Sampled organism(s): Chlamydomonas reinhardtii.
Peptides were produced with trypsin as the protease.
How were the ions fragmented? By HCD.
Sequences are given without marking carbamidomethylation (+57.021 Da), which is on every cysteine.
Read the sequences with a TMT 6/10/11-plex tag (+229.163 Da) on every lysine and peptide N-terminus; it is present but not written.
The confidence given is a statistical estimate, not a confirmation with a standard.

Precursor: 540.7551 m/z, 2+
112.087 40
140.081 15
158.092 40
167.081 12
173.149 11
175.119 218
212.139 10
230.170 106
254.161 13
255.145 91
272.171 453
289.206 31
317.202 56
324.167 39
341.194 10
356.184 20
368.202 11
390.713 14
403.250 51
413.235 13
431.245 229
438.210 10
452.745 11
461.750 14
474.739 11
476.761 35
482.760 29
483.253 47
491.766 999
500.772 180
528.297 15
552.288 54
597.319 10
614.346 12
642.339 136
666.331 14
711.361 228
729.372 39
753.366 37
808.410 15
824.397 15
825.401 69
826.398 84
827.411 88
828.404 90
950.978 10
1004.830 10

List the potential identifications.
SNPNS(+79.97)PR
Match confidence: 0.99
Other contenders: none close

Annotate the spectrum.
175.12 (y1) | 272.17 (y2) | 317.20 (b1) | 431.25 (b2) | 528.30 (b3) | 642.34 (b4) | 158.09 (y1-NH3) | 254.16 (y2-H2O) | 255.15 (y2-NH3) | 341.19 (y3-H3PO4) | 552.29 (y5-H3PO4) | 666.33 (y6-H3PO4) | 413.24 (b2-H2O) | 711.36 (b5-H3PO4) | 808.41 (b6-H3PO4) | 289.21 (a1) | 403.25 (a2) | 614.35 (a4) | 491.77 (precursor-H3PO4²⁺) | 112.09 (Imm-R-NH3) | 230.17 (cleaved tag)